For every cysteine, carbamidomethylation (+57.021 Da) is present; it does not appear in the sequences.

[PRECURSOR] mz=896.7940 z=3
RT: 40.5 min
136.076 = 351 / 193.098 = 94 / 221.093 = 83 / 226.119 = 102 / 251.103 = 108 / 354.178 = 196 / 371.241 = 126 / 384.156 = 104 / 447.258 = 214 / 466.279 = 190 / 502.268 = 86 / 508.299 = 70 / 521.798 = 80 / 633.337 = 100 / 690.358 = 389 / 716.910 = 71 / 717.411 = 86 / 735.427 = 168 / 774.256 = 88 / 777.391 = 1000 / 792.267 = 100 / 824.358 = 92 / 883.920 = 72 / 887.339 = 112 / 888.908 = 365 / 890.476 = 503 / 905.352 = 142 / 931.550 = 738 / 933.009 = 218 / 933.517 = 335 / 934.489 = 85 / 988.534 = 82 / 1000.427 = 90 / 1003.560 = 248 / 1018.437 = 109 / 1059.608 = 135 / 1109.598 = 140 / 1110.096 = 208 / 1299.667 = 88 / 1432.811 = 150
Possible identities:
#1 GYYSPQQPSTFPLYQPVGGIHPVR (prob. 0.90)
Chemical formula: C126H182N32O34
Error: +3.9 ppm
Source protein: Phospholipid scramblase 4 (PLSCR4, Q9NRQ2)
Protein positions: 59-82
Organism: Homo sapiens
Observed mass: 2687.360 Da
Annotation:
136.076 = 351 "immonium Y" / 193.098 = 94 "a2" / 221.093 = 83 "b2" / 226.119 = 102 "?" / 251.103 = 108 "?" / 354.178 = 196 "internal PQQ" / 371.241 = 126 "y3" / 384.156 = 104 "b3" / 447.258 = 214 "?" / 466.279 = 190 "y9++" / 502.268 = 86 "internal PLYQ" / 508.299 = 70 "y4" / 521.798 = 80 "y10-NH3++" / 633.337 = 100 "?" / 690.358 = 389 "?" / 716.910 = 71 "y13++" / 717.411 = 86 "y13++ iso1" / 735.427 = 168 "y7" / 774.256 = 88 "?" / 777.391 = 1000 "?" / 792.267 = 100 "?" / 824.358 = 92 "b7" / 883.920 = 72 "?" / 887.339 = 112 "?" / 888.908 = 365 "?" / 890.476 = 503 "?" / 905.352 = 142 "?" / 931.550 = 738 "y9" / 933.009 = 218 "y17++" / 933.517 = 335 "y17++ iso1" / 934.489 = 85 "?" / 988.534 = 82 "y18-NH3++" / 1000.427 = 90 "?" / 1003.560 = 248 "?" / 1018.437 = 109 "?" / 1059.608 = 135 "y10" / 1109.598 = 140 "y20++" / 1110.096 = 208 "y20++ iso1" / 1299.667 = 88 "?" / 1432.811 = 150 "y13"

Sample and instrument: Sample: Homo sapiens. Fragmentation was done with HCD.